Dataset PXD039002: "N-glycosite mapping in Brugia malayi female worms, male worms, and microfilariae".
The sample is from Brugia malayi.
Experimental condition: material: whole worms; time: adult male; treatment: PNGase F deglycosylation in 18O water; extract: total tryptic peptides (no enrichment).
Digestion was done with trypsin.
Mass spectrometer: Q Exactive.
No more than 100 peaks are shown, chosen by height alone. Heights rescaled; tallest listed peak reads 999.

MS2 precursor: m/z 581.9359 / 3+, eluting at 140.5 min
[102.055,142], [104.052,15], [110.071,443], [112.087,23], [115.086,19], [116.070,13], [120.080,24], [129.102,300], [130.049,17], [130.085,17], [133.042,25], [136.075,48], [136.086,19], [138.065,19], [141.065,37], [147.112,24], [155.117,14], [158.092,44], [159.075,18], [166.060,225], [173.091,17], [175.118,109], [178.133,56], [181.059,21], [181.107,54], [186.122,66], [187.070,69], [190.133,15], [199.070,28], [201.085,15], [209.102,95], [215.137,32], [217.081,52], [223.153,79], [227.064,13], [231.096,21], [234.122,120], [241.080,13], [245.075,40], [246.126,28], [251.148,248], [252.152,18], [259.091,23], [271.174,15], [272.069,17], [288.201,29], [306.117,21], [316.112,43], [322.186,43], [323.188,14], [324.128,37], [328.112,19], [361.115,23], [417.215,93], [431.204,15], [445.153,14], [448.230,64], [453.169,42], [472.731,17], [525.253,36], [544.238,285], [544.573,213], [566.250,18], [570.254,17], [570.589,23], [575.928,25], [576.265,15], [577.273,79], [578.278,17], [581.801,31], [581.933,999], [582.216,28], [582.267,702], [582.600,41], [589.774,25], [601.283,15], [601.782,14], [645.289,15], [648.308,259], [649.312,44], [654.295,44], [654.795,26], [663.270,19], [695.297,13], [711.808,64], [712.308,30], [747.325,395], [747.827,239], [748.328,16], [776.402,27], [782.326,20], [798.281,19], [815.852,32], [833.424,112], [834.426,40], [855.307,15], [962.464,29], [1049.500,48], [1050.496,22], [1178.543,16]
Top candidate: IHADEESEGKAEC(+57.02)LR
Chance of being right: 0.99
Other candidates: none found
PTMs: carbamidomethylation on C13
Elemental formula: C70H114N22O28S
Calculated monoisotopic mass: 1742.7894 Da
Share of listed intensity explained: 82%
Backbone bonds with an ion: 14 of 14
Measured neutral mass: 1742.786 Da
Residues whose order the peaks leave open: none
Assigned peaks:
precursor(3+) 581.933
precursor(3+) 13C 582.267
imm. H 110.071
y13(2+) 747.325
y14(3+) 544.238
y5 648.308
b2 251.148
y13(2+) 13C 747.827
y14(3+) 13C 544.573
imm. E 102.055
y7 833.424
y1 175.118
int. HA 209.102
y7(2+) 417.215
a2 223.153
y4 577.273
int. AD 187.070
int. GK 186.122
y3 448.230
y12(2+) 711.808
int. HA-CO 181.107
int. ES 217.081
y9 1049.500
y5 13C 649.312
y11(2+) 654.295
y1-NH3 158.092
b3 322.186
int. ADE 316.112
int. HADE 453.169
precursor(3+) 13C2 582.600
y7 13C 834.426
int. DE 245.075
int. HAD 324.128
y9(2+) 525.253
y14(2+) 815.852
y12(2+) 13C 712.308
y2 288.201
y8 962.464
int. ES-H2O 199.070
y6 776.402
y11(2+) 13C 654.795
imm. C(cam) 133.042
y10(2+) 589.774
precursor-H2O(3+) 575.928
int. EE 259.091
imm. R-NH3 112.087
int. AEC(+57.02) 361.115
y9 13C 1050.496
int. EE-CO 231.096
b7 782.326
int. AD-CO 159.075
b5 566.250
b2 13C 252.152
y8-H2O(2+) 472.731
y4 13C 578.278
int. AE-CO 173.091
y10 1178.543
y13(2+) 13C2 748.328
int. AE 201.085
y3-NH3 431.204
precursor-H2O(3+) 13C 576.265
y2-NH3 271.174
y11-H2O(2+) 645.289
int. ADEE 445.153
b3 13C 323.188
b6 695.297
int. EE-H2O 241.080
int. DE-H2O 227.064